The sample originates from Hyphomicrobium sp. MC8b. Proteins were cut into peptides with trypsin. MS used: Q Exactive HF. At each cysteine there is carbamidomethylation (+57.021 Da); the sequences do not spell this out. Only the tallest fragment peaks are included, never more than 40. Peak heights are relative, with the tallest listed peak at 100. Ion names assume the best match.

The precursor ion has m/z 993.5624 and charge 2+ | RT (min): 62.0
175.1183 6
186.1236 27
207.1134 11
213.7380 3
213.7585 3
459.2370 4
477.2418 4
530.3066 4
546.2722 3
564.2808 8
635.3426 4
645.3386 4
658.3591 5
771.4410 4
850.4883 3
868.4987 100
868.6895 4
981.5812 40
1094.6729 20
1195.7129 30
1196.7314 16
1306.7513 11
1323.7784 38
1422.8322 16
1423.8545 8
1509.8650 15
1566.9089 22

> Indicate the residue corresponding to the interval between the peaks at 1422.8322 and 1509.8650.
Subtraction gives 87.0328, which matches the residue mass of serine (S) (87.0320).

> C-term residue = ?
R (arginine).

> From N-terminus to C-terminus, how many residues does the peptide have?
The peptide has 20 residues.

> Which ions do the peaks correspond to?
y1 = 175.1183 | internal GK = 186.1236 | a2 = 207.1134 | b5-H2O = 459.2370 | b5 = 477.2418 | y5 = 530.3066 | b6-H2O = 546.2722 | b6 = 564.2808 | b7-H2O = 645.3386 | y7 = 658.3591 | y8 = 771.4410 | y9 = 868.4987 | y10 = 981.5812 | y11 = 1094.6729 | y12 = 1195.7129 | y13-NH3 = 1306.7513 | y13 = 1323.7784 | y14 = 1422.8322 | y15 = 1509.8650 | y16 = 1566.9089

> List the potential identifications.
{"SFGKGSVQTIIPLGANGAIR": "99%"}

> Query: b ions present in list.
b5 and b6.